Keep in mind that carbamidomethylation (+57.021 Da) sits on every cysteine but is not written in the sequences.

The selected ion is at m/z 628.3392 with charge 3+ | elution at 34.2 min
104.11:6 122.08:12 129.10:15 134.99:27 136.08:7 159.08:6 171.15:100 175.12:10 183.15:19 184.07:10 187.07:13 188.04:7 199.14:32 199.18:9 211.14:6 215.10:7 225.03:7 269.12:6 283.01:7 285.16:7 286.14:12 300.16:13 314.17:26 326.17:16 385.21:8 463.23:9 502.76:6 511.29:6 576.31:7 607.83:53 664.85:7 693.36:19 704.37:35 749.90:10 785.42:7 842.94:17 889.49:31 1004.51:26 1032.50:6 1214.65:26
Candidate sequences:
  VVDALGNPIDGKGAINSSR, probability 99%
Modified residues: none
Chemical formula: C79H135N25O28
Theoretical neutral mass: 1881.9908 Da
Precursor error: +2.6 ppm
Share of listed intensity explained: 83%
Backbone bonds with an ion: 12 of 18
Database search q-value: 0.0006
Residues the ladder does not order: P8-I9, G11-K12, G13-A14, N16-S18
Ion assignments: [(175.12, "y1"), (463.23, "y4"), (576.31, "y5"), (704.37, "y7"), (889.49, "y9"), (1004.51, "y10"), (502.76, "y10++"), (1214.65, "y12"), (607.83, "y12++"), (664.85, "y13++"), (693.36, "y14++"), (749.90, "y15++"), (785.42, "y16++"), (842.94, "y17++"), (199.14, "b2"), (314.17, "b3"), (385.21, "b4"), (171.15, "a2"), (159.08, "int. DA-CO"), (183.15, "int. PI-CO"), (187.07, "int. DA"), (211.14, "int. PI"), (215.10, "int. VD"), (269.12, "int. GNP"), (285.16, "int. LGN"), (286.14, "int. VDA"), (300.16, "int. DAL"), (326.17, "int. PID"), (511.29, "int. PIDGK")]

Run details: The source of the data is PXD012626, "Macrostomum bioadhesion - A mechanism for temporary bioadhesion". The biological material was derived from Macrostomum lignano. Experimental condition: strain: DV1. The digestion used trypsin. Acquisition details: instrument Q Exactive, fragmentation HCD.